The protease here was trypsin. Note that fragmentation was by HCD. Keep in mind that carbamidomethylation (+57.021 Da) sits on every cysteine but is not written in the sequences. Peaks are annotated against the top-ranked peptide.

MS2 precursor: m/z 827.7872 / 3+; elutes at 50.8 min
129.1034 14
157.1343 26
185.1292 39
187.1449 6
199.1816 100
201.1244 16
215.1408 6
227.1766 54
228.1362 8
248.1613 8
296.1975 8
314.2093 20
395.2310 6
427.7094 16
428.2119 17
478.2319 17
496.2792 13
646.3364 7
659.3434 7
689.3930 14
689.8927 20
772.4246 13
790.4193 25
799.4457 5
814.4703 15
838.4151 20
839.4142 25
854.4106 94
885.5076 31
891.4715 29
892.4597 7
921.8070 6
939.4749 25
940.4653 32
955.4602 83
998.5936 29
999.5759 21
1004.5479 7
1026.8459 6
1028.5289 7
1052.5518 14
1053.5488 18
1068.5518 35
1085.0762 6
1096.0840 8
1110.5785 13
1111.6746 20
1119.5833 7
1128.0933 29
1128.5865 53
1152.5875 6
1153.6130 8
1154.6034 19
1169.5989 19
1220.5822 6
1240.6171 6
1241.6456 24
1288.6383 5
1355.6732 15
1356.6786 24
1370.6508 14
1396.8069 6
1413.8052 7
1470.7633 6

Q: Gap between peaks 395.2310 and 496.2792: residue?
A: Gap of 101.0482 observed, consistent with residue mass 101.0477 for threonine (T).

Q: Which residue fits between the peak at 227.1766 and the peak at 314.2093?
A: Difference 87.0327, in line with serine (S) (residue mass 87.0320).

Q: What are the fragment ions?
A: 129.1034 y1-H2O, 157.1343 AI-CO internal, 185.1292 AI internal, 187.1449 TI-CO internal, 199.1816 a2, 201.1244 IS internal, 215.1408 TI internal, 227.1766 b2, 228.1362 IN internal, 248.1613 y2, 296.1975 b3-H2O, 314.2093 b3, 395.2310 y3, 427.7094 y7++, 428.2119 y7++ isotope, 478.2319 y8++, 496.2792 y4, 814.4703 b8, 854.4106 y7, 885.5076 b9, 955.4602 y8, 998.5936 b10, 1004.5479 y9-CH4SO, 1068.5518 y9, 1096.0840 y21-CH4SO++, 1111.6746 b11, 1119.5833 y21-NH3++, 1128.0933 y21++, 1128.5865 y21++ isotope, 1169.5989 y10, 1413.8052 b14

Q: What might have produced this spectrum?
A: IISLDGSKAIINSTITPNM(ox)TFTK [0.99]

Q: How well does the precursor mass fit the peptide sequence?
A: The calculated m/z comes out at 827.7805, for an error of +8.1 ppm.

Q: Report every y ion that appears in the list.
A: y2, y3, y4, y7, y8, y9, y10 and y21.